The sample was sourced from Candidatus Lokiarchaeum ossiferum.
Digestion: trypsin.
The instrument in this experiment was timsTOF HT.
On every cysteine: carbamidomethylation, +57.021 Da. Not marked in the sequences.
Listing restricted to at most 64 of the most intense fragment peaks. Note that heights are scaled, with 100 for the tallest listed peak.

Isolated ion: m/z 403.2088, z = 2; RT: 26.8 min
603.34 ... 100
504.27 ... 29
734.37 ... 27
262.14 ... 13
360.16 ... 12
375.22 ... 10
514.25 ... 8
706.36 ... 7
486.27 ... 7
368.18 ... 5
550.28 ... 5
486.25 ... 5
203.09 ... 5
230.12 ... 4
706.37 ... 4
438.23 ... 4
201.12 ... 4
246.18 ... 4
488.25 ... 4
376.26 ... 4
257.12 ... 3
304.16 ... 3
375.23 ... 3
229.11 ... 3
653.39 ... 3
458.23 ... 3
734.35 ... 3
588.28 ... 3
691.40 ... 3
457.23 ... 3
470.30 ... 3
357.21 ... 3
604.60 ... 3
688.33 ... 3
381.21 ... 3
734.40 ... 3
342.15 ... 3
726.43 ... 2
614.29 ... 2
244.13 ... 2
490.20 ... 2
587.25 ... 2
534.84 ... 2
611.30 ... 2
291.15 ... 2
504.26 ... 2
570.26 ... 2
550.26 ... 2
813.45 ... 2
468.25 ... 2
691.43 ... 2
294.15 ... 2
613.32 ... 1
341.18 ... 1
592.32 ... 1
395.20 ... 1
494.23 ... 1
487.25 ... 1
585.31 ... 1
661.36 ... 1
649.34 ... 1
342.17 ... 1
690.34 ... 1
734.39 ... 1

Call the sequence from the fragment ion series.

The neutral mass of the precursor (m/z 403.2088, 2+) is 804.403 Da.

y series, C-terminal end first, starting from the mass of water plus a proton (19.018):
y2 262.14: +243.12 = a gap, perhaps D + K, or R + S
y3 375.22: +113.08 = L/I
y4 504.27: +129.05 = E
y5 603.34: +99.07 = V
y6 734.37: +131.03 = M
From the last y ion to the intact peptide (MH+): 71.04 = A

So far the sequence reads AMVEL{243.12}, with masses in place of the unread parts. I and L are not distinguished.

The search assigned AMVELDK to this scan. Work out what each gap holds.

- DK: calculated 243.122, observed 243.12
Calculated mass 804.405 Da; observed 804.403 Da.

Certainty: 98%
Annotated peaks:
262.14 → y2
375.22 → y3
504.27 → y4
603.34 → y5
734.37 → y6
203.09 → b2
244.13 → y2-H2O
357.21 → y3-H2O
486.25 → y4-H2O
487.25 → y4-NH3
342.15 → internal MVE-H2O
360.16 → internal MVE